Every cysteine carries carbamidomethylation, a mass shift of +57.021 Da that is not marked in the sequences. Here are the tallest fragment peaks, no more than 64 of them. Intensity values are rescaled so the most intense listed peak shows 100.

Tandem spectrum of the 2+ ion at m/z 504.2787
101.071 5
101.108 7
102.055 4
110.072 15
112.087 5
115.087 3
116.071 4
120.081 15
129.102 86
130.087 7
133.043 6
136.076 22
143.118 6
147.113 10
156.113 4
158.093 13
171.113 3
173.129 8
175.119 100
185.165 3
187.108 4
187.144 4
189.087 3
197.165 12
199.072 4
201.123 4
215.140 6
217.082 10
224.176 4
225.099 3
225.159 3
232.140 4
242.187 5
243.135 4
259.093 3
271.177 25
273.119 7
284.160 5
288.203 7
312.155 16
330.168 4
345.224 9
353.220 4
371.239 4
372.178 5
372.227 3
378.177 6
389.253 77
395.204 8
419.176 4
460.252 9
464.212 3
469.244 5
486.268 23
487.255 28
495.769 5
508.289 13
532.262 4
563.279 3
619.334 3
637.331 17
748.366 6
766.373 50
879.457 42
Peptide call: KLEEIYGR
P(correct): 99%
Modified residues: none
Elemental formula: C45H74N12O14
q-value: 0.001
Residues the ladder does not order: none
Annotation:
- y1, 175.12
- y2, 232.14
- y3, 395.20
- y4, 508.29
- y5, 637.33
- y6, 766.37
- y7, 879.46
- b2, 242.19
- y1-NH3, 158.09
- y3-NH3, 378.18
- y6-H2O, 748.37
- b2-H2O, 224.18
- b2-NH3, 225.16
- b3-H2O, 353.22
- a1, 101.11
- precursor-NH3++, 495.77
- internal-LEE, 372.18
- immonium E, 102.06
- immonium R-NH3, 112.09
- immonium Y, 136.08

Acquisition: Origin (species): Saccharomyces cerevisiae. Conditions of this sample: material: affinity-purified protein complexes from cell lysate; medium: YPD rich medium; time: grown to OD600 1.0; extract: anti-FLAG or IgG bead affinity purification, on-bead trypsin digest. Digestion of the proteins employed trypsin. Recorded with HCD fragmentation (instrument: Q Exactive HF).